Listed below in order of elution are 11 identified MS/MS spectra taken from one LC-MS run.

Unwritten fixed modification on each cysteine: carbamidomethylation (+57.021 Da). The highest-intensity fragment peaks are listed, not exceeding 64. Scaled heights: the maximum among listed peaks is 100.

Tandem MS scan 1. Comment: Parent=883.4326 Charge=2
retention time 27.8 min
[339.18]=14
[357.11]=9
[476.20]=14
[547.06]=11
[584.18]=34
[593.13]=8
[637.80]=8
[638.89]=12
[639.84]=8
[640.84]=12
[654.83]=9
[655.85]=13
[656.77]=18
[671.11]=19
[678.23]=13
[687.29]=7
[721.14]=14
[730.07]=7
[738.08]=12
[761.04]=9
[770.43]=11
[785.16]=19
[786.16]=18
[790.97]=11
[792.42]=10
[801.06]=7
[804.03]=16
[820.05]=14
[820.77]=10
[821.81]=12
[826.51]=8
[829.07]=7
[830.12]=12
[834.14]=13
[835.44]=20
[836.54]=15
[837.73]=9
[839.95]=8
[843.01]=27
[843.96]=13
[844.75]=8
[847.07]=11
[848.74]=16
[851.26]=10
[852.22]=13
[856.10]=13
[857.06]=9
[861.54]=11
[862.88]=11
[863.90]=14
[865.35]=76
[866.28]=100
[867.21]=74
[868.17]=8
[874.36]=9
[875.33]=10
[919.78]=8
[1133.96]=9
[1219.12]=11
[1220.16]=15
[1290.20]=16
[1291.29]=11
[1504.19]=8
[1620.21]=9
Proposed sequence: SREETNSSNTLATLDK
Assignment confidence: 0.90
Error: +0.9 ppm | Share of listed intensity explained: 13% | Order taken from the database: R2-S7, T10-L11, T13-K16
Matched peaks: 804.03 = b7, 1290.20 = b12, 476.20 = y4, 1219.12 = b11, 547.06 = y5, 1291.29 = b12 isotope, 875.33 = y8, 761.04 = y7, 874.36 = parent-H2O++, 839.95 = y15++, 687.29 = b13-H2O++, 801.06 = b15-H2O++

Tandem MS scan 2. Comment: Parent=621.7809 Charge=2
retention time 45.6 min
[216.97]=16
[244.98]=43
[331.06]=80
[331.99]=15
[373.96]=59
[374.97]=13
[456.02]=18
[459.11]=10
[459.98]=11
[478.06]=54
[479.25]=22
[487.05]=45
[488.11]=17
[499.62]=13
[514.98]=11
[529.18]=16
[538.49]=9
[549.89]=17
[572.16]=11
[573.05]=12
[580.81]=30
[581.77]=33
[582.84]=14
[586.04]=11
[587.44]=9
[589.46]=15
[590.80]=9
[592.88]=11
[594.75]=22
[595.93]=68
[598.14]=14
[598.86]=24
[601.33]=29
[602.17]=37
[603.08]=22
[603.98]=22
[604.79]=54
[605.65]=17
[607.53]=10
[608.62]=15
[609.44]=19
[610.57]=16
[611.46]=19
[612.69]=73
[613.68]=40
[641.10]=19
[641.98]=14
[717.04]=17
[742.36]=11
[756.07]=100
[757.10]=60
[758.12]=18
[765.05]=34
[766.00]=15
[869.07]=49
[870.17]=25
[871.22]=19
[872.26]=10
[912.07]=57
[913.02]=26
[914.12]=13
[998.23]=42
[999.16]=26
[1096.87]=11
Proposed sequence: DEEIDYFPSK
Assignment confidence: 0.99
Error: +1.6 ppm | Share of listed intensity explained: 56% | Order taken from the database: D1-E2, P8-K10
Matched peaks: 756.07 = y6, 331.06 = y3, 612.69 = parent-H2O++, 757.10 = y6 isotope, 373.96 = b3, 912.07 = b7, 478.06 = y4, 869.07 = y7, 487.05 = b4, 244.98 = b2, 998.23 = y8, 602.17 = b5, 765.05 = b6, 913.02 = b7 isotope, 999.16 = y8 isotope, 870.17 = y7 isotope, 479.25 = y4 isotope, 641.10 = y5, 488.11 = b4 isotope, 216.97 = a2 or y2-NH3, 766.00 = b6 isotope, 374.97 = b3 isotope, 499.62 = y8++, 459.98 = y4-H2O, 459.11 = a4

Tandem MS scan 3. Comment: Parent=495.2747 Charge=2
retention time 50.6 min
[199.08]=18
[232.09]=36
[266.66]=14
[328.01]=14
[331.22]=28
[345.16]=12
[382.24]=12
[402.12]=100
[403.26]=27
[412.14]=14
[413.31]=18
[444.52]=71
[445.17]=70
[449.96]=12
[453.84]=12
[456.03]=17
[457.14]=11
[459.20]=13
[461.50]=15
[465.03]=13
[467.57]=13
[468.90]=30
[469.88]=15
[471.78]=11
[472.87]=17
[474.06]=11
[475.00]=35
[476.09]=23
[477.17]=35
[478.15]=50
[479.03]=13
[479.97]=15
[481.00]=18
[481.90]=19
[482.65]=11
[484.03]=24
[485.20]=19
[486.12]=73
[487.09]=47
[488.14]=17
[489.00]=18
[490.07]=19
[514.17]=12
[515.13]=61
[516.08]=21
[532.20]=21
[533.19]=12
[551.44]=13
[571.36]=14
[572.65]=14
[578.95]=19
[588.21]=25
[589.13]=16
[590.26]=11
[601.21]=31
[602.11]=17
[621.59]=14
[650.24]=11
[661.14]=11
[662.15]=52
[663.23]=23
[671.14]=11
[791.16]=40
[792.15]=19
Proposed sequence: TPEFLGLGR
Assignment confidence: 0.99
Error: +0.7 ppm | Share of listed intensity explained: 41% | Order taken from the database: G8-R9
Matched peaks: 402.12 = y4, 486.12 = parent-H2O++, 444.52 = y8++, 515.13 = y5, 662.15 = y6, 791.16 = y7, 232.09 = y2, 475.00 = b4, 403.26 = y4 isotope, 588.21 = b5, 663.23 = y6 isotope, 516.08 = y5 isotope, 792.15 = y7 isotope, 199.08 = b2, 328.01 = b3, 345.16 = y3

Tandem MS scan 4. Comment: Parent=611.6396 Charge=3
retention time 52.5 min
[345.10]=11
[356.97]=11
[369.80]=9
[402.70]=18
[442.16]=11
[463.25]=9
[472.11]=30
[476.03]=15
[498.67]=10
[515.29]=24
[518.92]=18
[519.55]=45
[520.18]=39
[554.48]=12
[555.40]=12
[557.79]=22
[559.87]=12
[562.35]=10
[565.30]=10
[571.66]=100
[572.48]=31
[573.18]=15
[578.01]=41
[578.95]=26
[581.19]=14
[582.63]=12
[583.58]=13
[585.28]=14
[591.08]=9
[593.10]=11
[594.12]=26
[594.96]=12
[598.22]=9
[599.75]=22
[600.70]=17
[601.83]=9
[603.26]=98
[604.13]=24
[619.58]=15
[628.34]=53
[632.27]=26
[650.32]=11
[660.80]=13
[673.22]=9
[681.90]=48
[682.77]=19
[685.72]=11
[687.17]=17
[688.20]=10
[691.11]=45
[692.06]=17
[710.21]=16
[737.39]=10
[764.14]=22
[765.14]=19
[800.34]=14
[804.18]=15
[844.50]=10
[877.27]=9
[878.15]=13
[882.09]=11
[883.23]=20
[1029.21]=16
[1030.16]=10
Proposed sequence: SSLNHDDIFILDTQSK
Assignment confidence: 0.90
Error: +1.0 ppm | Share of listed intensity explained: 29% | Order taken from the database: S1-I8, T13-Q14, S15-K16
Matched peaks: 571.66 = b10++, 628.34 = b11++, 691.11 = y6, 578.01 = y5, 515.29 = b9++, 692.06 = y6 isotope, 1029.21 = b9, 476.03 = y8++, 804.18 = y7, 800.34 = b14++, 882.09 = b8, 685.72 = b12++, 1030.16 = b9 isotope, 463.25 = y4

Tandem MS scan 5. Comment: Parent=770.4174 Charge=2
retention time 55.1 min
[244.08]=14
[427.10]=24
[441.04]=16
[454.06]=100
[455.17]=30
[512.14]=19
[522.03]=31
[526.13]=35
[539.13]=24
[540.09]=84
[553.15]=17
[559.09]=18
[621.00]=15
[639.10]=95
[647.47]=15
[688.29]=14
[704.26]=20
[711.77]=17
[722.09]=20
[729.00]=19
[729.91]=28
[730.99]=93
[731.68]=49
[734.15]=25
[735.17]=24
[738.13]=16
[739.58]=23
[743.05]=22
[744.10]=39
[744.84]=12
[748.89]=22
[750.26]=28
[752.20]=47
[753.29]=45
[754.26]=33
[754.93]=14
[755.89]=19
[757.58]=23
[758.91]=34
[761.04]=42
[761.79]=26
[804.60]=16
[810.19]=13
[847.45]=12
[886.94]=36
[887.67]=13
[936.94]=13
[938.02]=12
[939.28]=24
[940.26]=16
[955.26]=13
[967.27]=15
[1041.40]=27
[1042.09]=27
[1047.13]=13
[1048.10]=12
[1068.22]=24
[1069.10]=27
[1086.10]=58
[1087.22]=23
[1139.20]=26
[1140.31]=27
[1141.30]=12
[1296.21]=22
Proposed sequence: ETAVSLEEQVPLPK
Assignment confidence: 0.90
Error: +0.7 ppm | Share of listed intensity explained: 25% | Order taken from the database: E1-V4, S5-L6, E8-Q9, P11-L12, P13-K14
Matched peaks: 454.06 = y4, 1086.10 = b10, 761.04 = parent-H2O++, 455.17 = y4 isotope, 729.91 = b7, 1069.10 = b10-NH3, 1139.20 = y10, 1068.22 = b10-H2O, 939.28 = y8, 1087.22 = b10 isotope, 1296.21 = b12, 553.15 = y5, 940.26 = y8 isotope, 810.19 = y7

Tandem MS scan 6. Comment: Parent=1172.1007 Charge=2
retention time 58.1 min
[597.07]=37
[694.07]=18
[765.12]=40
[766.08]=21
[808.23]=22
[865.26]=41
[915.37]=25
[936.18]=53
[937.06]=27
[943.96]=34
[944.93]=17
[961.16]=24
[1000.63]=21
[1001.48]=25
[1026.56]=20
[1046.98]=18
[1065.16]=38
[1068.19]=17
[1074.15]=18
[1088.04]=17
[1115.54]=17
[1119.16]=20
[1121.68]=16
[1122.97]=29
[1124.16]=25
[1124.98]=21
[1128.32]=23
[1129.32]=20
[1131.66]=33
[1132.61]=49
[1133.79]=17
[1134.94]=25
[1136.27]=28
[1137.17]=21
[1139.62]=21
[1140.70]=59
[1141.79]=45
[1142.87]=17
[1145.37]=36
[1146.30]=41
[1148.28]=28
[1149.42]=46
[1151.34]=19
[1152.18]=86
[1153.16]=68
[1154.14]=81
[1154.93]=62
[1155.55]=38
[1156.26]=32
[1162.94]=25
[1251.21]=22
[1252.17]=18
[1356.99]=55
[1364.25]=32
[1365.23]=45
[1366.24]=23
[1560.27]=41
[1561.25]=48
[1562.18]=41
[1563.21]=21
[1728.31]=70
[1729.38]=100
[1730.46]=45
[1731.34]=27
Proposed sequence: ITELGTPAPVLVSEGANTM[+15.9949]DVGR
Assignment confidence: 0.99
Error: +3.4 ppm | Share of listed intensity explained: 33% | Order taken from the database: T2-E3, T6-A8, P9-V10, G15-A16, T18-R23
Matched peaks: 1152.18 = y11, 1153.16 = y11 isotope, 936.18 = y9, 1561.25 = y15 isotope, 1560.27 = y15, 765.12 = b8-H2O, 1065.16 = y10, 597.07 = b6-H2O, 943.96 = y19++, 1364.25 = y13, 937.06 = y9 isotope, 915.37 = y18++, 1162.94 = parent-H2O++, 961.16 = b10-H2O, 808.23 = y7, 1251.21 = y12, 1000.63 = y20++, 766.08 = b8-H2O isotope, 1252.17 = y12 isotope, 694.07 = y6, 1115.54 = y22++

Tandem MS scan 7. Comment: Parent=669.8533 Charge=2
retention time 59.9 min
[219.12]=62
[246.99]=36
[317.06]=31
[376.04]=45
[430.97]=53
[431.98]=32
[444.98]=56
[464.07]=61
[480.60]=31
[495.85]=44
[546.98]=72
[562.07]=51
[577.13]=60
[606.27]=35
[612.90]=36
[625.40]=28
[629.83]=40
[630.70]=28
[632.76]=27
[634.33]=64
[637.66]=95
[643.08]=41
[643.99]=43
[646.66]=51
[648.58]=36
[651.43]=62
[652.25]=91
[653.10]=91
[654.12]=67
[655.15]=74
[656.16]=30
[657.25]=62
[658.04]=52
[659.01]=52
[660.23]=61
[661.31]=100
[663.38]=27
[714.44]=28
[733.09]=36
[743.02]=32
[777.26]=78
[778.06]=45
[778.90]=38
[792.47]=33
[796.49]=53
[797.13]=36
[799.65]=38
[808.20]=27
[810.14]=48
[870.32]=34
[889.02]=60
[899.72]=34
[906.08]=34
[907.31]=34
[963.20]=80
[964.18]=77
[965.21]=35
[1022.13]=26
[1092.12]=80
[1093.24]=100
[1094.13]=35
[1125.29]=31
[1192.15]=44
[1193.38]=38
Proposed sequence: FVEGESLLM[+15.9949]GLK
Assignment confidence: 0.99
Error: +1.5 ppm | Share of listed intensity explained: 16% | Order taken from the database: F1-V2, G4-E5, S6-L7, G10-K12
Matched peaks: 963.20 = y9, 777.26 = y7, 464.07 = y4, 577.13 = y5, 562.07 = b5, 778.06 = y7 isotope, 376.04 = b3, 246.99 = b2, 317.06 = y3, 1022.13 = b9

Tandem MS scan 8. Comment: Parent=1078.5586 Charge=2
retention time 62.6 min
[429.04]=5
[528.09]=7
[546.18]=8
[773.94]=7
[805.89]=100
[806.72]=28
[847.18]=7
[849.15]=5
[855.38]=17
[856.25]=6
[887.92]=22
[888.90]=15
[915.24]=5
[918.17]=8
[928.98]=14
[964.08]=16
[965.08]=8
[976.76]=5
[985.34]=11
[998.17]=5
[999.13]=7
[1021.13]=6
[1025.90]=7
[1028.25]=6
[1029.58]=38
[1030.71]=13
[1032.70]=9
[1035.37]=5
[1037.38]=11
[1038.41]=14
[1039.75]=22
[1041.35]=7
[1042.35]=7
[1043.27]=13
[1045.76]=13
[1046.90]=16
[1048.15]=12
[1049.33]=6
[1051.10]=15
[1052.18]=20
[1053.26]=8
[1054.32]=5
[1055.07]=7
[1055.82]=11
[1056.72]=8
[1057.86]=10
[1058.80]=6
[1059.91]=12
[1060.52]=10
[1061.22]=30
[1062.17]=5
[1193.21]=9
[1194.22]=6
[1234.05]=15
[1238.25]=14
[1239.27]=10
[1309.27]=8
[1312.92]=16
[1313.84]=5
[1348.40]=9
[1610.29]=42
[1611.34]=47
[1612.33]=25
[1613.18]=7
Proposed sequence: SVLFVPGM[+15.9949]APLNNEDVVNPK
Assignment confidence: 0.90
Error: +2.0 ppm | Share of listed intensity explained: 16% | Order taken from the database: V2-L3, P6-K20
Matched peaks: 805.89 = y15++, 855.38 = y16++, 928.98 = y17++, 546.18 = b5, 1035.37 = y19++

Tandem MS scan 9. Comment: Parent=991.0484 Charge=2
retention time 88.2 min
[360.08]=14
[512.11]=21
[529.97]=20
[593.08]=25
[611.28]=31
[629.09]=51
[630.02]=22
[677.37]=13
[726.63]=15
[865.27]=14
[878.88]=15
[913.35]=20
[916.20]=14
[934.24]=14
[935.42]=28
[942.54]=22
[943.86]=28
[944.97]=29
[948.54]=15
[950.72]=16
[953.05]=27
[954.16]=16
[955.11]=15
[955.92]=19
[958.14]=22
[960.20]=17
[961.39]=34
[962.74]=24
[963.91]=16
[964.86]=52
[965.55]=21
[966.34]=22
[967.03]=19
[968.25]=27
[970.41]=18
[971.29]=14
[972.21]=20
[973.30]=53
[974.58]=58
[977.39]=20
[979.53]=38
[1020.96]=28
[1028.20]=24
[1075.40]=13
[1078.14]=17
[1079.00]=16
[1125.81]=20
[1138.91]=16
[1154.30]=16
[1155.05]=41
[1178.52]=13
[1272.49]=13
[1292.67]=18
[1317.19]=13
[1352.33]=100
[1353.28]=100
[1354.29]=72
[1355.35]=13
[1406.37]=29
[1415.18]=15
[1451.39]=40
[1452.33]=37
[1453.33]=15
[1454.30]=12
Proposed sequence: DLSTIVPNLDPAGIDLLSK
Assignment confidence: 0.90
Error: +2.2 ppm | Share of listed intensity explained: 29% | Order taken from the database: D1-I5, P7-L9, P11-I14, D15-K19
Matched peaks: 1352.33 = y13, 1353.28 = y13 isotope, 629.09 = b6, 1451.39 = y14, 1452.33 = y14 isotope, 1406.37 = b14, 953.05 = b9, 1028.20 = y10, 630.02 = b6 isotope, 913.35 = y9, 529.97 = b5, 954.16 = b9 isotope

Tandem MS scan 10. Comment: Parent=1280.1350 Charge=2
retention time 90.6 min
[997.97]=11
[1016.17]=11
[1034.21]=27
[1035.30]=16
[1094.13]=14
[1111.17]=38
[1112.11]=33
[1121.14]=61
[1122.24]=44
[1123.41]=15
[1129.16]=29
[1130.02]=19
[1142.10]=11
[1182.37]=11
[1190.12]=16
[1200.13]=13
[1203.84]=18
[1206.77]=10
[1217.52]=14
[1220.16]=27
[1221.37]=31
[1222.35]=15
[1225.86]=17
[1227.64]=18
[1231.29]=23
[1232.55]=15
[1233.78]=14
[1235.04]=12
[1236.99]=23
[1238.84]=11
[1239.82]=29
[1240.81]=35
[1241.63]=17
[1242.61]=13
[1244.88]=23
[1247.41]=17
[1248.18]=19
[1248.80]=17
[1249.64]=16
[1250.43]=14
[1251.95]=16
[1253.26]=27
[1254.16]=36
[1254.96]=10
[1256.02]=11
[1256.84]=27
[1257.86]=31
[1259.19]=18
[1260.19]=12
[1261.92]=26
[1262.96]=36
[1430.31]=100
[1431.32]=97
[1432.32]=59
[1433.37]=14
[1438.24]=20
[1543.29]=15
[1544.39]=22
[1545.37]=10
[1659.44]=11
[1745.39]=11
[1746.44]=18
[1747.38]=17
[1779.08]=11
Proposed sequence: SYFTDSLSDLPIVSGEEGNLFIR
Assignment confidence: 0.90
Error: +0.5 ppm | Share of listed intensity explained: 36% | Order taken from the database: S1-L10, P11-I12, G15-R23
Matched peaks: 1430.31 = y13, 1431.32 = y13 isotope, 1121.14 = y10, 1122.24 = y10 isotope, 1111.17 = b10-H2O, 1112.11 = b10-H2O isotope, 1129.16 = b10, 1034.21 = y9, 1220.16 = y11, 1438.24 = b13, 1130.02 = b10 isotope, 1035.30 = y9 isotope, 1016.17 = b9 or y9-H2O, 997.97 = b9-H2O

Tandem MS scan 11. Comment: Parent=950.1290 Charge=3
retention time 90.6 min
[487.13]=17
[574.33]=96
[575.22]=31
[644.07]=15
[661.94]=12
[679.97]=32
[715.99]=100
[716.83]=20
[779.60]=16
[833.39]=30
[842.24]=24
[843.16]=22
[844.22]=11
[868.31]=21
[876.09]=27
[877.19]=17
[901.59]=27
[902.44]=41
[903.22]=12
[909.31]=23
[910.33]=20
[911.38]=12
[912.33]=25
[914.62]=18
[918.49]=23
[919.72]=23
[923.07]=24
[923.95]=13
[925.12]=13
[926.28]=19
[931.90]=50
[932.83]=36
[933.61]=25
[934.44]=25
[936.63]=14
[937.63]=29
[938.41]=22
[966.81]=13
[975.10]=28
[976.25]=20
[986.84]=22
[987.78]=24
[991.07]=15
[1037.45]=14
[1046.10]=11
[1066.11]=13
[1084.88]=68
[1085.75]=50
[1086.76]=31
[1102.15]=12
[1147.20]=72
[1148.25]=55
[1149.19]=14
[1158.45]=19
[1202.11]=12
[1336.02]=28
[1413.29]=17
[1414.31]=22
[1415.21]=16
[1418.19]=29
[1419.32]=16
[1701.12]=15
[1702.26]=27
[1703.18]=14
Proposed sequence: DGSWSFPVVADEQPSVPM[+15.9949]WNPVLFK
Assignment confidence: 0.90
Error: +2.6 ppm | Share of listed intensity explained: 45% | Order taken from the database: D1-W4, P7-V8, D11-E12, P14-V16, P17-W19, N20-K25
Matched peaks: 715.99 = y12++, 574.33 = y9++, 1147.20 = y9, 1084.88 = y19++, 1148.25 = y9 isotope, 679.97 = b6, 1418.19 = b13, 937.63 = y16++, 975.10 = b9, 876.09 = b8, 901.59 = y15++, 842.24 = b16-H2O++, 986.84 = y17++, 976.25 = b9 isotope, 1158.45 = y20++, 877.19 = b8 isotope, 779.60 = y13++, 1419.32 = b13 isotope, 1066.11 = b19++, 1202.11 = y21++, 661.94 = b6-H2O, 1046.10 = b10

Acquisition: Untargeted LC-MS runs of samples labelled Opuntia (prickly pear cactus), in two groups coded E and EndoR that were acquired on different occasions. Digestion of the proteins employed trypsin. Fragment ions were generated by CID. Fragments were measured at unit resolution, so match them within 0.5 m/z.